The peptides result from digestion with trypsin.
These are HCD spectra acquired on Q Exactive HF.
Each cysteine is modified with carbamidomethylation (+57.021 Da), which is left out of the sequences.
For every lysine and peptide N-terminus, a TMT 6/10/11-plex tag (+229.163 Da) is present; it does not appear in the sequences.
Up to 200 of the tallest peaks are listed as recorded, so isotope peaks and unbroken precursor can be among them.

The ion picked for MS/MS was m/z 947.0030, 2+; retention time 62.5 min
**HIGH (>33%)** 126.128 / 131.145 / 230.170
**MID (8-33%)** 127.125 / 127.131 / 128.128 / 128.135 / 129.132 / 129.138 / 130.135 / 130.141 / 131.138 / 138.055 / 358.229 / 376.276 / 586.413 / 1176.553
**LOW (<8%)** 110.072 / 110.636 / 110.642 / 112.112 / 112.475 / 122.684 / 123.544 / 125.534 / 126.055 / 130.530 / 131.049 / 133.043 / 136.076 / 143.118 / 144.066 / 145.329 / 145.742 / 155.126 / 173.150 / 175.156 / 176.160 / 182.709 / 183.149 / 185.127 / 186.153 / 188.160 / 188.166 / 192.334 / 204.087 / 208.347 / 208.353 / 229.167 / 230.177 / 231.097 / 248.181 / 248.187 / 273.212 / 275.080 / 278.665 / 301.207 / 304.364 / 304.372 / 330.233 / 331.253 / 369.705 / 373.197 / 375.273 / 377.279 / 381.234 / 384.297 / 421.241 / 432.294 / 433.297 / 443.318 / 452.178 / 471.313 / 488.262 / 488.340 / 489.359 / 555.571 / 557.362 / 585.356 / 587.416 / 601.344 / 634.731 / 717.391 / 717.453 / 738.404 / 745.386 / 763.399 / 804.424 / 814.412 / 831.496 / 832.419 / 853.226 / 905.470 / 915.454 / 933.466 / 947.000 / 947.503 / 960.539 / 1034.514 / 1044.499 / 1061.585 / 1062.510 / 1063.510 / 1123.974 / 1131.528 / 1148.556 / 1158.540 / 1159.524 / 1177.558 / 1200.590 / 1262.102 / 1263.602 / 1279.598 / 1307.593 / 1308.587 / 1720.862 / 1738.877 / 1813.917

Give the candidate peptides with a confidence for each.
1. AGLNCSTENMPIK (99%)

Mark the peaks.
reporter ion = 126.128; reporter ion = 127.125; reporter ion = 127.131; reporter ion = 128.128; reporter ion = 128.135; reporter ion = 129.132; reporter ion = 129.138; reporter ion = 130.135; reporter ion = 130.141; reporter ion = 131.138; reporter ion = 131.145; C(cam) immonium = 133.043; tag ion = 230.170; internal TE = 231.097; a1 = 273.212; internal NC = 275.080; b1 = 301.207; a2 = 330.233; b2 = 358.229; y1 = 376.276; y1 13C = 377.279; a3 = 443.318; b3 = 471.313; y2 = 489.359; a4 = 557.362; b4 = 585.356; y3 = 586.413; y3 13C = 587.416; a5 = 717.391; y4 = 717.453; b5 = 745.386; a6 = 804.424; b6-H2O = 814.412; y5 = 831.496; b6 = 832.419; a7 = 905.470; b7-H2O = 915.454; b7 = 933.466; precursor^2 = 947.000; precursor^2 13C = 947.503; y6 = 960.539; a8 = 1034.514; b8-H2O = 1044.499; y7 = 1061.585; b8 = 1062.510; b8 13C = 1063.510; a9 = 1148.556; b9-H2O = 1158.540; b9-NH3 = 1159.524; b9 = 1176.553; b9 13C = 1177.558; a10 = 1279.598; b10 = 1307.593; b10 13C = 1308.587

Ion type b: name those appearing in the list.
b1, b2, b3, b4, b5, b6, b7, b8, b9 and b10.